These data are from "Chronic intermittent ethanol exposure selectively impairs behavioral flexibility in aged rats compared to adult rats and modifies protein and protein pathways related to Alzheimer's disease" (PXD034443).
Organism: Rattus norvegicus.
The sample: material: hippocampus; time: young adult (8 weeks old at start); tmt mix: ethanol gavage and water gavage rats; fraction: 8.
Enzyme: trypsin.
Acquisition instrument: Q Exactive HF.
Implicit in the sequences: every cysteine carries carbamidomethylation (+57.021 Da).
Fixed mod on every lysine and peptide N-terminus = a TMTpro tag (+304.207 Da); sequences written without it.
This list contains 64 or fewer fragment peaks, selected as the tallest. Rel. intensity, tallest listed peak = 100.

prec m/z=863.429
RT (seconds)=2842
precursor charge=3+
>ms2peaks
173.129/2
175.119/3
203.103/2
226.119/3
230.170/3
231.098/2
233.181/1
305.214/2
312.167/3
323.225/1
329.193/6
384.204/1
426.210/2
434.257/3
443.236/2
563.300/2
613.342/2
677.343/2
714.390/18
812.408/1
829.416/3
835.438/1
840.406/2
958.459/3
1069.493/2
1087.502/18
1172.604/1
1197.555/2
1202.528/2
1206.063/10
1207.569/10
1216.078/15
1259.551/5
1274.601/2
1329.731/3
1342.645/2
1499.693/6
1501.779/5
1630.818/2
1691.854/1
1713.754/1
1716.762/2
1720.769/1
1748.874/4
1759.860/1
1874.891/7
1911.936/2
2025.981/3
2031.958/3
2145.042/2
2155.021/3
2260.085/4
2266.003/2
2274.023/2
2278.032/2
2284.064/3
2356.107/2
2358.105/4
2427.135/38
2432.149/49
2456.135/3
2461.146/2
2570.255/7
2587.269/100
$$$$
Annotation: y1 = 175.119; y3 = 329.193; y4 = 443.236; y6 = 613.342; y7 = 714.390; y8 = 829.416; y9 = 958.459; y10 = 1087.502; y16 = 2025.981; y17 = 2155.021; b1 = 434.257; b2 = 563.300; b8 = 1501.779; b9 = 1630.818; b10 = 1759.860; b11 = 1874.891; b15 = 2260.085; y3-NH3 = 312.167; y4-NH3 = 426.210; y10-H2O = 1069.493; whole tag = 305.214
First choice: EEDYGKGNEEDTGLNPGR
Conf.: 99%
Formula: C96[13C]14H172N26[15N]4O41
Intensity explained: 23%
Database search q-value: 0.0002
Protein: Receptor-type tyrosine-protein phosphatase zeta (Ptprz1, F1LMY3)
Protein positions: 430-447
Protein's organism: Rattus norvegicus
Observed mass: 2587.265 Da